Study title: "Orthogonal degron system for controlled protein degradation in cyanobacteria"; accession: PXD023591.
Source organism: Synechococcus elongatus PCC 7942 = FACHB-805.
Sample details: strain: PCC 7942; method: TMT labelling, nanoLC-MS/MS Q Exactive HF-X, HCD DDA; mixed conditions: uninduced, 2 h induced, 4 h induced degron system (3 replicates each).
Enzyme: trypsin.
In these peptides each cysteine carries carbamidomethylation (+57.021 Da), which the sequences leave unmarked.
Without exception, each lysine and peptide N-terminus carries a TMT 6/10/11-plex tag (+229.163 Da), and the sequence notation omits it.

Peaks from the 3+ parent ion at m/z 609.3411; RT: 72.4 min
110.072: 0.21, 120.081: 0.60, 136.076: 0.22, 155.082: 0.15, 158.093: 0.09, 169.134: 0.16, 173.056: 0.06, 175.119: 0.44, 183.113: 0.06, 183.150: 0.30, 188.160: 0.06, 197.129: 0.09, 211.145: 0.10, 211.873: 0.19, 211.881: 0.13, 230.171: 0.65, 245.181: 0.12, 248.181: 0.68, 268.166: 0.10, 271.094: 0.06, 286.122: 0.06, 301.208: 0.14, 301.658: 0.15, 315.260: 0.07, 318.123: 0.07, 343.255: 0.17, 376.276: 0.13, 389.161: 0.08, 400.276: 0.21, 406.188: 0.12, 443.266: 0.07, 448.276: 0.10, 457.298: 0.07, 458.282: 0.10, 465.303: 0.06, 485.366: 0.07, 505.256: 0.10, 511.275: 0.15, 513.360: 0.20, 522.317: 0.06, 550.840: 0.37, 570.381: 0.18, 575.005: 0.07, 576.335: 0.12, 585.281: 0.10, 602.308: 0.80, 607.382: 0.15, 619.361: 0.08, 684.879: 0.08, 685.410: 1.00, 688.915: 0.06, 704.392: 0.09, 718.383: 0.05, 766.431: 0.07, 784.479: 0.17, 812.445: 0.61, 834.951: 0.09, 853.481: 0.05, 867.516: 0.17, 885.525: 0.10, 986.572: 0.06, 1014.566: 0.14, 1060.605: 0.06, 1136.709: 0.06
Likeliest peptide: LGIGDVTEPLPVACR [99%]
Chemical formula: C77[13C]4H137N20[15N]O24S | Monoisotopic mass: 1824.9971 Da | Intensity explained: 58% | Bonds covered: 12 of 14 | Protein: LL-diaminopimelate aminotransferase (dapL, Q31PY6) | Precursor neutral mass: 1825.001 Da
Marked peaks:
158.093 → y1-NH3
169.134 → int PV-CO
173.056 → int GD
175.119 → y1
183.150 → int PL-CO
197.129 → int PV
211.145 → int PL
230.171 → intact tag
268.166 → int PVA
301.658 → y5++
315.260 → a1
318.123 → y2-NH3
343.255 → b1
389.161 → y3-NH3
400.276 → b2
406.188 → y3
485.366 → a3
505.256 → y4
513.360 → b3
570.381 → b4
585.281 → y5-NH3
602.308 → y5
685.410 → b5
784.479 → b6
812.445 → y7
867.516 → b7-H2O
885.525 → b7
986.572 → a8
1014.566 → b8